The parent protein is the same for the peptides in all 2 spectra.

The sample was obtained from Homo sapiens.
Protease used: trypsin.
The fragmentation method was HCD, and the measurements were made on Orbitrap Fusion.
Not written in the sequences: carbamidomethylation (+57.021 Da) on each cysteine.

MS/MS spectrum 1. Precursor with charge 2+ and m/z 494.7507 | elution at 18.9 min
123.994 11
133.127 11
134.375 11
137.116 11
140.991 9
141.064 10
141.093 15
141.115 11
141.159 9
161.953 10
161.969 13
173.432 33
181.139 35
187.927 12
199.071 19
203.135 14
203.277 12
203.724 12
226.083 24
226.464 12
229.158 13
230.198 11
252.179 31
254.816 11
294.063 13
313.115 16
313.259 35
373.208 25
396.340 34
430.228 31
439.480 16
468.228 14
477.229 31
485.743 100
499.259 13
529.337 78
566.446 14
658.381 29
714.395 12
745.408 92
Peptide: ENSESEK[Label:2H(4)]R[Label:13C(6)]
Estimated probability: 0.99
Annotated peaks: 485.743 precursor-H2O++, 745.408 y6+, 529.337 y4+, 181.139 y1+, 313.259 y2+, 430.228 y7++, 658.381 y5+, 373.208 y6++, 226.083 b2-H2O+, 313.115 b3-H2O+

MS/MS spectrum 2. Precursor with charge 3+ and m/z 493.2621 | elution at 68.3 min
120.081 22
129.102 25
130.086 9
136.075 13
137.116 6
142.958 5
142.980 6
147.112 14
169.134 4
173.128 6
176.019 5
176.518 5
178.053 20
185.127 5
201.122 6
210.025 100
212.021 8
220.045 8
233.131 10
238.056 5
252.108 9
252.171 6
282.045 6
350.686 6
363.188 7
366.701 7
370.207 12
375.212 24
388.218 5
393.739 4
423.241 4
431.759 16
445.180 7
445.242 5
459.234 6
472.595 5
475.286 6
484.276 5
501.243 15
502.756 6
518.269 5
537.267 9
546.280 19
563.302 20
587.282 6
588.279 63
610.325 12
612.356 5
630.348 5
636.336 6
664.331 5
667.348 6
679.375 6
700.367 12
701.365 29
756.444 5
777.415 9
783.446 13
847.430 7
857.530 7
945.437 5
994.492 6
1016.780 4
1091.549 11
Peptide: HNK[Label:13C(6)15N(2)]EFLLSMANR[Label:13C(6)15N(4)]
Estimated probability: 0.99
Annotated peaks: 588.279 y5+, 701.365 y6+, 120.081 Imm-F, 546.280 b9-NH3++, 501.243 y4+, 370.207 y3+, 1091.549 b9-NH3+, 252.108 b2+, 777.415 b6+, 537.267 y9-NH3++, 636.336 a5+, 185.127 y1+, 664.331 b5+, 388.218 b3+

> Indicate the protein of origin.
Peptidyl-prolyl cis-trans isomerase G (PPIG, Q13427).

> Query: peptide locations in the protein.
HNKEFLLSMANR (104-115), ENSESEKR (656-663).

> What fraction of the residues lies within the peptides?
The coverage comes to 20 of 754 residues, or 3%.